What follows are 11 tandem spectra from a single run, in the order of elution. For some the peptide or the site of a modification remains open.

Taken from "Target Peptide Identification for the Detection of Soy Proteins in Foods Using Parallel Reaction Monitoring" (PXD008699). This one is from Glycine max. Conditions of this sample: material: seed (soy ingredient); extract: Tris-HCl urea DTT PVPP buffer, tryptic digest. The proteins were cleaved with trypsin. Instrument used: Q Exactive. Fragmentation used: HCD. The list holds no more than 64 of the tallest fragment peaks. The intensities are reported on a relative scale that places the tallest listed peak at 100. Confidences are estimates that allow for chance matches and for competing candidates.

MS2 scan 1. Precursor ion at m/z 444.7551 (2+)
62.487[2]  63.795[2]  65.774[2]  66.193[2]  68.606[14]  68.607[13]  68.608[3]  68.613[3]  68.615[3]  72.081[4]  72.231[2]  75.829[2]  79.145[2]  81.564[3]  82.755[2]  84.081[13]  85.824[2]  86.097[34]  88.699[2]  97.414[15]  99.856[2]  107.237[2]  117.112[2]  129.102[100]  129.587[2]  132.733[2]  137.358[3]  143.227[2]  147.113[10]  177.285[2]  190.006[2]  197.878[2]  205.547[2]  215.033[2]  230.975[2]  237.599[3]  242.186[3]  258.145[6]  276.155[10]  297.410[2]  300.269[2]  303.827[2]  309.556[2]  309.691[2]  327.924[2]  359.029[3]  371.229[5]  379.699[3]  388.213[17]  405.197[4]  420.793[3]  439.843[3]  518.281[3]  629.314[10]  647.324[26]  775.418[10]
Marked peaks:
m/z 147.11: y1
m/z 276.16: y2
m/z 405.20: y3
m/z 518.28: y4
m/z 647.32: y5
m/z 775.42: y6
m/z 388.21: y6++
m/z 242.19: b2
m/z 371.23: b3
m/z 129.10: y1-H2O
m/z 258.15: y2-H2O
m/z 629.31: y5-H2O
m/z 379.70: y6-NH3++
m/z 84.08: immonium K-NH3
m/z 86.10: immonium L/I
Peptide: LKEIEEK
Conf.: 0.90
Formula: C39H69N9O14
Mass error: -0.8 ppm
Intensity explained: 65%
Cleavages seen: 6 of 6
Stretches of unproven order: none

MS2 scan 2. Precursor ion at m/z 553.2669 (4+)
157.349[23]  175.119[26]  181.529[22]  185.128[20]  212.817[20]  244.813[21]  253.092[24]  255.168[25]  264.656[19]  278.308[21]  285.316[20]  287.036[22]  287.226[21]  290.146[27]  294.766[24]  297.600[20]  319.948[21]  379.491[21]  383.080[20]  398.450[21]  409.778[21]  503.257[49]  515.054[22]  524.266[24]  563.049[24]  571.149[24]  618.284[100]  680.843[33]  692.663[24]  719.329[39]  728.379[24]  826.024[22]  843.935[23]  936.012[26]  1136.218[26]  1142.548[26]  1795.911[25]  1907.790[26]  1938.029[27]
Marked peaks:
m/z 175.12: y1
m/z 290.15: y2
m/z 503.26: y5
m/z 618.28: y6
m/z 719.33: y7
m/z 253.09: b2
m/z 524.27: b9++
m/z 680.84: b12++
Peptide: DHNKPVQEVIAEMTN(deam)GGVDR
Conf.: 0.90
Formula: C91H148N28O34S
Mass error: -2.2 ppm
Intensity explained: 32%
Cleavages seen: 8 of 19
Stretches of unproven order: D1-H2, N3-V9, I10-E12, G16-V18

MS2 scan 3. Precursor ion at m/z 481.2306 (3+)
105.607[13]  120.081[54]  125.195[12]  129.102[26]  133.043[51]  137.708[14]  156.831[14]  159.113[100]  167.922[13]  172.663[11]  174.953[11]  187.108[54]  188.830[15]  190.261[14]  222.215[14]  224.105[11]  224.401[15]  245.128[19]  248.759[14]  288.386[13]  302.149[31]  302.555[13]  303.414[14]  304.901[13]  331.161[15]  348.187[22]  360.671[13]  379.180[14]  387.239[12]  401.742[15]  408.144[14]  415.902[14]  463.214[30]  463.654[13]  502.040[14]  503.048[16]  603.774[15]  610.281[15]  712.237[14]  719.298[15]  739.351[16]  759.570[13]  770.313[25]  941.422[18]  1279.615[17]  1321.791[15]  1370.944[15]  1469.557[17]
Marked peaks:
m/z 348.19: y3
m/z 463.21: y4
m/z 610.28: y5
m/z 770.31: y6
m/z 187.11: b2
m/z 129.10: y1-H2O
m/z 331.16: y3-NH3
m/z 159.11: a2
m/z 302.15: internal-PFG
m/z 120.08: immonium F
m/z 133.04: immonium C(cam)
Peptide: SVAPFGLC(cam)FN(deam)SNK
Conf.: 0.90
Formula: C64H96N16O20S
Mass error: -0.5 ppm
Intensity explained: 45%
Cleavages seen: 5 of 12
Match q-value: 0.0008
Stretches of unproven order: S1-V2, A3-L7, S11-K13

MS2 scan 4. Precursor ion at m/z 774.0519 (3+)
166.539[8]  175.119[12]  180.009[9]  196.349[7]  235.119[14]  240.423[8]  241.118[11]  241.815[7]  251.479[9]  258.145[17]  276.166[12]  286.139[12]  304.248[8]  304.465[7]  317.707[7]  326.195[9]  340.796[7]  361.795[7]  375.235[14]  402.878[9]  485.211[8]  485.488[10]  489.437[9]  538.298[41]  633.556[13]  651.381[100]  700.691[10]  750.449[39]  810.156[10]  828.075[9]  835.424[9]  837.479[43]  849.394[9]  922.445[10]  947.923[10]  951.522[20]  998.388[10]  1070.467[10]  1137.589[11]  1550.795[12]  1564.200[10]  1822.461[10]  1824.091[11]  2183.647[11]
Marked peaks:
m/z 175.12: y1
m/z 276.17: y2
m/z 375.24: y3
m/z 538.30: y4
m/z 651.38: y5
m/z 326.20: y5++
m/z 750.45: y6
m/z 837.48: y7
m/z 951.52: y8
m/z 1137.59: y10
m/z 1550.80: y13
m/z 286.14: b3
m/z 1070.47: b9
m/z 835.42: y14-H2O++
m/z 258.15: a3
m/z 235.12: internal-PH
m/z 485.21: internal-YSPH
Peptide: N(deam)GIYSPHWNLN(deam)ANSVIYVTR
Conf.: 0.95
Formula: C105H154N28O32
Mass error: +2.4 ppm
Intensity explained: 61%
Cleavages seen: 12 of 19
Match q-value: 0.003
Stretches of unproven order: N1-I3, Y4-H7, W8-N9, N11-A12

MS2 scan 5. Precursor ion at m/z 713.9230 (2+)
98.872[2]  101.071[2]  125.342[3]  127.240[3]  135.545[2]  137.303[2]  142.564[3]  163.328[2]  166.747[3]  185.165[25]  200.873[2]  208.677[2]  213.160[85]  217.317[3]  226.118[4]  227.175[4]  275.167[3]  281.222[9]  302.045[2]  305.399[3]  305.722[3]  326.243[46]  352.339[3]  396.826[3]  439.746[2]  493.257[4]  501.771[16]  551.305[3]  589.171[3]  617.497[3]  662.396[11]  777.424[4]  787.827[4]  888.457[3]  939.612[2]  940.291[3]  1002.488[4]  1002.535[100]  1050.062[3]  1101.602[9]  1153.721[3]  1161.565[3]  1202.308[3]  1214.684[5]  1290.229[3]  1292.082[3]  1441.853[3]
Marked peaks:
m/z 662.40: y6
m/z 777.42: y7
m/z 1002.54: y9
m/z 501.77: y9++
m/z 1101.60: y10
m/z 551.31: y10++
m/z 1214.68: y11
m/z 213.16: b2
m/z 326.24: b3
m/z 888.46: y8-NH3
m/z 493.26: y9-NH3++
m/z 185.17: a2
m/z 226.12: internal-PQ
m/z 227.18: internal-LI
m/z 101.07: immonium Q
Peptide: VLIVPQN(deam)FVVAAR
Conf.: 0.85
Formula: C67H111N17O17
Mass error: -2.1 ppm
Intensity explained: 77%
Cleavages seen: 5 of 12
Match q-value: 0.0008
Stretches of unproven order: V1-L2, P5-Q6, F8-R13

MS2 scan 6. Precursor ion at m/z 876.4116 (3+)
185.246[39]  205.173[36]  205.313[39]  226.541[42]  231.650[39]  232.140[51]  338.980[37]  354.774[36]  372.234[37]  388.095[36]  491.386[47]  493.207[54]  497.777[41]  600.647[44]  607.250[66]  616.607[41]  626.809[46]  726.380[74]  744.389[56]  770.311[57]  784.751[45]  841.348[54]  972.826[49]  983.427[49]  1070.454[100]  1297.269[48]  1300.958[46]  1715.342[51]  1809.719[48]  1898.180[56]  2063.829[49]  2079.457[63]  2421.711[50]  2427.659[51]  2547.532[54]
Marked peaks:
m/z 493.21: y4
m/z 607.25: y5
m/z 770.31: y6
m/z 841.35: y7
m/z 983.43: y9
m/z 1070.45: y10
m/z 744.39: b8
m/z 726.38: b8-H2O
Peptide: ATGSNVITPGGLAAM(ox)AQSAAAYNADC(cam)K via the M+1 peak
Conf.: 0.90
Formula: C108H176N32O40S2
Intensity explained: 30%
Cleavages seen: 7 of 26
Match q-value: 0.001
Stretches of unproven order: A1-T8, P9-Q17, A24-K27

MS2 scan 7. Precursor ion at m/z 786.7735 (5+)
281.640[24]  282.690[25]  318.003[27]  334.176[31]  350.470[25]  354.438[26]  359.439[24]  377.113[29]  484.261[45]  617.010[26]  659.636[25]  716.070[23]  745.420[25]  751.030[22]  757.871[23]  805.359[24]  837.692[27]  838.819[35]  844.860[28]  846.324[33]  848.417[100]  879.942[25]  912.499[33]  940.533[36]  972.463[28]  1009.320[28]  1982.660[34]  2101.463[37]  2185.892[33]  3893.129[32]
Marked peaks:
m/z 484.26: y4
m/z 940.53: y8
m/z 848.42: y15++
m/z 334.18: b3
Peptide: AYVIVNDSC(cam)YHQLM(ox)SHWLN(deam)THAAMEPFVIATHR via the M+1 peak
Conf.: 0.50

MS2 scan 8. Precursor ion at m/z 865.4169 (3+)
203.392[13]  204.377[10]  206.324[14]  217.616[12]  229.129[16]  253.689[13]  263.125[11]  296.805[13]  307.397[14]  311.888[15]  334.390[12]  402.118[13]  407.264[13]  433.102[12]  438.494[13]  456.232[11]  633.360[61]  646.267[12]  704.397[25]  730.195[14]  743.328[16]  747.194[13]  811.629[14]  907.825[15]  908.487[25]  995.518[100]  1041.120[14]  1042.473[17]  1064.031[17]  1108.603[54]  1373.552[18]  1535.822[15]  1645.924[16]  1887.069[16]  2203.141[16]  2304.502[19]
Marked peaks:
m/z 407.26: y3
m/z 633.36: y5
m/z 704.40: y6
m/z 908.49: y8
m/z 995.52: y9
m/z 1108.60: y10
m/z 229.13: b2
m/z 743.33: b6
m/z 1373.55: b12
Peptide: (carb)-GKQQEEENEGSNILSGFAPEFLK
Conf.: 0.35

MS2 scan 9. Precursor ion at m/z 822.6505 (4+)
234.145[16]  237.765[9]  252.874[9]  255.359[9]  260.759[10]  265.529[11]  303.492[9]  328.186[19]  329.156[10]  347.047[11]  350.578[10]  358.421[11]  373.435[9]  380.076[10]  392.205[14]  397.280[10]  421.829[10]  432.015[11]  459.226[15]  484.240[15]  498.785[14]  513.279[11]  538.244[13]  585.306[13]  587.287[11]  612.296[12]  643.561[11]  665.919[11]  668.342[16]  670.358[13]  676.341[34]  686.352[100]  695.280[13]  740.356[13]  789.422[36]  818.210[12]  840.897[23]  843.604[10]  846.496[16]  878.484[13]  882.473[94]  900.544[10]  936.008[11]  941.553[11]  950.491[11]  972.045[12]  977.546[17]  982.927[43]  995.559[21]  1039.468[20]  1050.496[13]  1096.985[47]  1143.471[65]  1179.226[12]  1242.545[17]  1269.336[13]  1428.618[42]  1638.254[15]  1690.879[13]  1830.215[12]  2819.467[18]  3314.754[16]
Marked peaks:
m/z 234.15: y2
m/z 484.24: y4
m/z 612.30: y5
m/z 740.36: y6
m/z 1143.47: y9
m/z 1242.55: y10
m/z 1428.62: y11
m/z 982.93: y16++
m/z 1039.47: y17++
m/z 1096.99: y18++
m/z 459.23: b4
m/z 587.29: b5
m/z 686.35: b6
m/z 882.47: b8
m/z 995.56: b9
m/z 668.34: b6-H2O
m/z 977.55: b9-H2O
m/z 328.19: internal-LVD
m/z 513.28: internal-LWVN
m/z 585.31: internal-PLM(ox)QV
Peptide: TPLM(ox)QVPVLVDLN(deam)GNHLWVNC(cam)EQQYSSK via the M+1 peak
Conf.: 0.75
Also possible: TPLM(ox)QVPVLVDLNGN(deam)HLWVNC(cam)EQQYSSK via the M+1 peak 0.15

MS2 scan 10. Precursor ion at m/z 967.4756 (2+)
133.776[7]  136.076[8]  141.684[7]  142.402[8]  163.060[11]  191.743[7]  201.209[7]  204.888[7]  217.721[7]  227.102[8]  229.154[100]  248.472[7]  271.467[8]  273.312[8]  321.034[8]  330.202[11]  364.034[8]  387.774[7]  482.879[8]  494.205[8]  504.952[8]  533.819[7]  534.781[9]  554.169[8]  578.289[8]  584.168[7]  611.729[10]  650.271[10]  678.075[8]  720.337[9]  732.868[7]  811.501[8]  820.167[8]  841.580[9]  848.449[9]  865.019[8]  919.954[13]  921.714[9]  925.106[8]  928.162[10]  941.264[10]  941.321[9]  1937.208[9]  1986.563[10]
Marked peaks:
m/z 229.15: y2
m/z 330.20: y3
m/z 720.34: b12-H2O++
Peptide: QFQNQDIFHDLAFTPL
Conf.: 0.40

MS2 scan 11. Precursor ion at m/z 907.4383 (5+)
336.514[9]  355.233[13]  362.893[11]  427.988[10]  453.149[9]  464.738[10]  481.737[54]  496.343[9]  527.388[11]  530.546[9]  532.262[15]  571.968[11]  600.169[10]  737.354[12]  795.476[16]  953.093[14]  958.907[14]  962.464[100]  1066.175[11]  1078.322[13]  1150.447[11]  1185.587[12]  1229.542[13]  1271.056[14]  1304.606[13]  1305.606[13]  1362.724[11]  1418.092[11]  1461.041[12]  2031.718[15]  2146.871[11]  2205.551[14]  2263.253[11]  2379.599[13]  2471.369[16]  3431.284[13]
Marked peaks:
m/z 737.35: y6
m/z 962.46: y8
m/z 481.74: y8++
m/z 532.26: y9++
m/z 355.23: b4
Peptide: GALIFGDAPNNM(ox)QQFHNQDIFHDLAFTPLTVTPQGEYNVR via the M+1 peak
Conf.: 0.50